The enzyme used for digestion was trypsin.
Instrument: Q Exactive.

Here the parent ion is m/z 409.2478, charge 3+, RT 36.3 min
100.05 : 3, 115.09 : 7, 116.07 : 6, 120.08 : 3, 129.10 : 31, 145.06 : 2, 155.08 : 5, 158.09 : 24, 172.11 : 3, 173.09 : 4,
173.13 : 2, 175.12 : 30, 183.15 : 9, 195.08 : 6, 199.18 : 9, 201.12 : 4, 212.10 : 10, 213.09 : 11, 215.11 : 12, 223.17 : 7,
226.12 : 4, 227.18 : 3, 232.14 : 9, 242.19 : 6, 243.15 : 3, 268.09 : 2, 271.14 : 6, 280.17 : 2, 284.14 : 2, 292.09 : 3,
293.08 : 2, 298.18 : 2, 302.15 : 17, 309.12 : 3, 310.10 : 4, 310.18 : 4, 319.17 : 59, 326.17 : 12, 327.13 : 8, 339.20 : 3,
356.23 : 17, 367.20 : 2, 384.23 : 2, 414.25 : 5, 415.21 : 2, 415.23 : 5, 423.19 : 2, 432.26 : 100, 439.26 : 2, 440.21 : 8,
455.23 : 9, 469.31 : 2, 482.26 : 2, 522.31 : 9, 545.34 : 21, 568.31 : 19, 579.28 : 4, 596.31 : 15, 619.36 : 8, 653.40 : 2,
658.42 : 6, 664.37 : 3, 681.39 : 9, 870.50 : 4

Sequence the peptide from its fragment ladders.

Precursor: m/z 409.2478; charge: 3+; neutral mass: 1224.722 Da.

y fragments, read from the C-terminus, starting with one water and one proton (19.018):
y1 175.12: +156.10 = R
y2 232.14: +57.02 = G
y3 319.17: +87.03 = S
y4 432.26: +113.09 = L/I
y5 545.34: +113.08 = L/I
y6 658.42: +113.08 = L/I
y8 870.50: +212.08 = a gap consistent with D + P
How far from the last y ion to MH+? 355.23 = a stretch of undetermined residues

b ladder as read from the N-terminus, with a proton (1.007) as the base:
b2 242.19: +241.18 = a gap consistent with K + L/I
b3 356.23: +114.04 = N
b5 568.31: +212.08 = a gap consistent with D + P
b6 681.39: +113.08 = L/I

So far the sequence reads [241.18]N[212.08]LLLSGR, with masses in place of the unread parts. I and L are not distinguished.

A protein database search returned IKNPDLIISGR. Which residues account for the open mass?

IK accounts for the 241.18 gap (calc. 241.179).
PD accounts for the 212.08 gap (calc. 212.080).
Its calculated mass is 1224.719 Da, and the precursor gives 1224.722.

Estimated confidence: very high
Matched peaks: 175.12 y1 | 232.14 y2 | 319.17 y3 | 432.26 y4 | 545.34 y5 | 658.42 y6 | 870.50 y8 | 242.19 b2 | 356.23 b3 | 568.31 b5 | 681.39 b6 | 158.09 y1-NH3 | 215.11 y2-NH3 | 302.15 y3-NH3 | 414.25 y4-H2O | 415.23 y4-NH3 | 339.20 b3-NH3 | 664.37 b6-NH3 | 653.40 a6 | 145.06 SG internal | 173.13 IS-CO internal | 199.18 LI-CO internal | 201.12 IS internal | 212.10 NP internal | 213.09 PD internal | 227.18 LI internal | 243.15 KN internal | 326.17 PDL internal | 439.26 PDLI internal | 440.21 NPDL internal | 455.23 KNPD internal